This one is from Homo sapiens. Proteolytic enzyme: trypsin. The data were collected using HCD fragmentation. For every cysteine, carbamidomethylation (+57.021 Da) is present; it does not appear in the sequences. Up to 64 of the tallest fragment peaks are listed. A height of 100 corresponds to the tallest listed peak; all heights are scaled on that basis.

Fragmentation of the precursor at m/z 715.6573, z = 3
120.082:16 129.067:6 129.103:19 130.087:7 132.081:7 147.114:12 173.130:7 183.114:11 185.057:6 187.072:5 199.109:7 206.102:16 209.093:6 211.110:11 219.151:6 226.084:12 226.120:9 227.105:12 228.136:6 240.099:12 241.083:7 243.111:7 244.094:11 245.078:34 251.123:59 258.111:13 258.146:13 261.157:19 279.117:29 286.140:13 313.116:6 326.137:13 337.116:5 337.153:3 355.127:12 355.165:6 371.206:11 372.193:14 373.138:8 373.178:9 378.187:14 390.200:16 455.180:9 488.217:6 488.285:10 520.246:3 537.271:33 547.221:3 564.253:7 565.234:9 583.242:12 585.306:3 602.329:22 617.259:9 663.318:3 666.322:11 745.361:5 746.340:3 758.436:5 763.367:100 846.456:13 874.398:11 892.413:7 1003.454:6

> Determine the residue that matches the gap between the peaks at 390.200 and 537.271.
The spacing of 147.071 matches phenylalanine (F), whose residue mass is 147.068.

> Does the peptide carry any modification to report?
Negative.

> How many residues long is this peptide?
Peptide length = 19 residues.

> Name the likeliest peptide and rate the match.
MFVGEVSSSSNQEPEFNEK
P(correct): 99%

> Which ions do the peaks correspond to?
120.082 imm. F, 129.103 y1-H2O, 130.087 y1-NH3, 147.114 y1, 187.072 internal GE, 199.109 internal EP-CO, 209.093 internal EP-H2O, 226.084 internal NE-H2O, 227.105 internal EP, 240.099 internal QE-H2O, 243.111 internal NQ, 244.094 internal NE, 251.123 a2, 258.111 internal QE, 258.146 y2-H2O, 279.117 b2, 286.140 internal VGE, 337.153 internal QEP-H2O, 355.165 internal QEP, 372.193 y3-H2O, 373.178 y3-NH3, 378.187 b3, 390.200 y3, 488.217 internal PEFN, 520.246 y4-NH3, 537.271 y4, 564.253 b5, 617.259 internal PEFNE, 663.318 b6, 745.361 y6-H2O, 746.340 y6-NH3, 763.367 y6, 874.398 y7-H2O, 892.413 y7, 1003.454 y8-NH3

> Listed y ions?
y1, y3, y4, y6 and y7.